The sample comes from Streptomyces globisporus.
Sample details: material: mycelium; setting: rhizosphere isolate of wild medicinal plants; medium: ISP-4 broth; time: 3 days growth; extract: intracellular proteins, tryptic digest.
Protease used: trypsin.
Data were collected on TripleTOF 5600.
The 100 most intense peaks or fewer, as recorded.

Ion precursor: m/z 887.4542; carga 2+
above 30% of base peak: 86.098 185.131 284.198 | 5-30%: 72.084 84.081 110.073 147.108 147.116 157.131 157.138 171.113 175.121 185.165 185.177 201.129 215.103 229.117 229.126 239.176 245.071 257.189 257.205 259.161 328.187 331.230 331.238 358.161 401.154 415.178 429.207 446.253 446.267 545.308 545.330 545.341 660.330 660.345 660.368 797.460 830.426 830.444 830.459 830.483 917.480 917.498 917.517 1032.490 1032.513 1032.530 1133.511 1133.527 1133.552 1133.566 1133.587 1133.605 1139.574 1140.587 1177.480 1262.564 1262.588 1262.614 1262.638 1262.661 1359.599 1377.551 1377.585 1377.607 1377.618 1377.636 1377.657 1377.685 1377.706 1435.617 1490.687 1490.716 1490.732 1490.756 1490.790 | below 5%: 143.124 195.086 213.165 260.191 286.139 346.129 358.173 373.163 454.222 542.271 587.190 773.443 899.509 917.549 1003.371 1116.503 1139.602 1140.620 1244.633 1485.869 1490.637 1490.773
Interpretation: IAVLDETDSGLDVDALK
ID confidence: 99%
PTMs: none; Molecular formula: C76H128N18O30; Monoisotopic mass: 1772.9044 Da; Mass error: -5.9 ppm; Share of listed intensity explained: 34%
Marked peaks:
K-NH3 immonium: 84.081
L/I immonium: 86.098
a(2)+: 157.131
b(2)+: 185.131
b(3)+: 284.198
int(GLD): 286.139
int(VLD): 328.187
y(3)+: 331.230
int(LDE): 358.161
y(4)+: 446.267
y(5)+: 545.330
y(6)+: 660.345
y(7)+: 773.443
y(8)+: 830.459
y(9)+: 917.498
y(10)+: 1032.513
y(11)+: 1133.566
y(12)+: 1262.614
y(13)+: 1377.636
y(14)+: 1490.716